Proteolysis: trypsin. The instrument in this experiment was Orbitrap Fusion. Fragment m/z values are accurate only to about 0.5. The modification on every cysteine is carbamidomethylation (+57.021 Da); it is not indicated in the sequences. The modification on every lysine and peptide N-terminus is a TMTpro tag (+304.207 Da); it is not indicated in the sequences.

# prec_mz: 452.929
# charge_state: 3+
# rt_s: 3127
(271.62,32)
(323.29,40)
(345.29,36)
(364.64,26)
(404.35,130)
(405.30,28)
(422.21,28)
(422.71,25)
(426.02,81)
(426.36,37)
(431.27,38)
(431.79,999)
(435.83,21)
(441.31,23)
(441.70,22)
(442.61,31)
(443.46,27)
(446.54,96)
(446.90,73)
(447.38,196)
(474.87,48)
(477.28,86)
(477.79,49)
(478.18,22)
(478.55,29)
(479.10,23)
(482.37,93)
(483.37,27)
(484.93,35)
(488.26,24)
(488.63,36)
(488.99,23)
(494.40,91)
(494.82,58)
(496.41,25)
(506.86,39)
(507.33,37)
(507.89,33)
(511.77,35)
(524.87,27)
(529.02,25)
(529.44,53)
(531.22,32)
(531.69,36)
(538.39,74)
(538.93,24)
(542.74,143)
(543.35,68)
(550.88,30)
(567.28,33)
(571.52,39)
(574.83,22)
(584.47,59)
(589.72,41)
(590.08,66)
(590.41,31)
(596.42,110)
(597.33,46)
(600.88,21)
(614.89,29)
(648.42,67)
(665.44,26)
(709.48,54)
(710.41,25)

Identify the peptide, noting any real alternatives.
1) VPM[Oxidation]INHLGR - high

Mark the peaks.
  345.29 y3
  404.35 b1
  405.30 b1 isotope
  447.38 parent-H2O^3+
  477.28 y8^2+
  482.37 y4
  596.42 y5
  597.33 y5 isotope
  648.42 b3
  709.48 y6
  710.41 y6 isotope

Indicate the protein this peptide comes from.
Alpha-1-antitrypsin (LOC701220, A0A5F8ANV5), residues 243 to 251.

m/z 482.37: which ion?
Assignment for m/z 482.37: y4, i.e. the last 4 residues (HLGR), charge 1+.

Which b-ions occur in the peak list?
b1 and b3.

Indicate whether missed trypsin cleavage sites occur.
The peptide contains none.